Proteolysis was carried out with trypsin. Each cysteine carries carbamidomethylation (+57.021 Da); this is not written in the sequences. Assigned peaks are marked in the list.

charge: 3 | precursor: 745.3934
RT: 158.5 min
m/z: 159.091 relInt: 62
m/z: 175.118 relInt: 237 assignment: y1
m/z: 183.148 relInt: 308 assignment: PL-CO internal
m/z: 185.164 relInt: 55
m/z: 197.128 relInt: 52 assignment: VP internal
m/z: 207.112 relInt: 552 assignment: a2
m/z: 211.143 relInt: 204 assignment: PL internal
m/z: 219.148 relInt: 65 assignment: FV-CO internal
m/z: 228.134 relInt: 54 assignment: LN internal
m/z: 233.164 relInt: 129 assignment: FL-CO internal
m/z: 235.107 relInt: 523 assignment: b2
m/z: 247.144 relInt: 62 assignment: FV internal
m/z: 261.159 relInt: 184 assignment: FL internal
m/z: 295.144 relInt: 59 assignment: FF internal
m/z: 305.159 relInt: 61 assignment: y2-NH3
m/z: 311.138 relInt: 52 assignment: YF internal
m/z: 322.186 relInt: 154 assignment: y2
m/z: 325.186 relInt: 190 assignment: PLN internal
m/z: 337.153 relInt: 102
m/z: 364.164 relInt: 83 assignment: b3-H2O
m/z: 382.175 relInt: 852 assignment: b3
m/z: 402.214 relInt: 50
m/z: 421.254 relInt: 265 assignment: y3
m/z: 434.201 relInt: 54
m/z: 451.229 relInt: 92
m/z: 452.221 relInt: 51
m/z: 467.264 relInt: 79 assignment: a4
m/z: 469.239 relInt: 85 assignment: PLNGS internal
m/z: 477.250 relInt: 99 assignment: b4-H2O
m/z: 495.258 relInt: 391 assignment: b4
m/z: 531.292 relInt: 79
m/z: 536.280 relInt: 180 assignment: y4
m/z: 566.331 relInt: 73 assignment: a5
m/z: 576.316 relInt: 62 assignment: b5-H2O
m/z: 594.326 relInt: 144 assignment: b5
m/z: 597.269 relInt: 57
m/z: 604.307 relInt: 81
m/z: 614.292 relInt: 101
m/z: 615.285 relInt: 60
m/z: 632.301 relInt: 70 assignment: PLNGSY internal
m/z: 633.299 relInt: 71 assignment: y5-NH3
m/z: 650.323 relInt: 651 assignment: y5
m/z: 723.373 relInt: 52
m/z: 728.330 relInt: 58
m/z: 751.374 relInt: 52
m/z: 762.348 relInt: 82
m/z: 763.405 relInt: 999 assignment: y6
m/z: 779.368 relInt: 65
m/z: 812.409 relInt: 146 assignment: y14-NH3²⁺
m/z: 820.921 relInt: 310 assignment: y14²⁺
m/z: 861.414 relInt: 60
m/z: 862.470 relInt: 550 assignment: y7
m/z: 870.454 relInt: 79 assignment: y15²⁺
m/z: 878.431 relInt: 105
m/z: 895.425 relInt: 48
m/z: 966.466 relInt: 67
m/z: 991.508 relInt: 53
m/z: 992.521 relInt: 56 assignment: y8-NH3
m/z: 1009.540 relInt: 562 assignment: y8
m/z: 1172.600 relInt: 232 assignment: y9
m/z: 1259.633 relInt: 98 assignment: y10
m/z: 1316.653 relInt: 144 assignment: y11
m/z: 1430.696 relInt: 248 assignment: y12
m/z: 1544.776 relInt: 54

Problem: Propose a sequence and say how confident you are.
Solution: SFFLVPLNGSYFVLNDVFR
Reliability: high, 99%

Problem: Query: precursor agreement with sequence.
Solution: The error is +0.5 ppm relative to the theoretical m/z of 745.3930.

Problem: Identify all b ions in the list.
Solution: b2, b3, b4 and b5.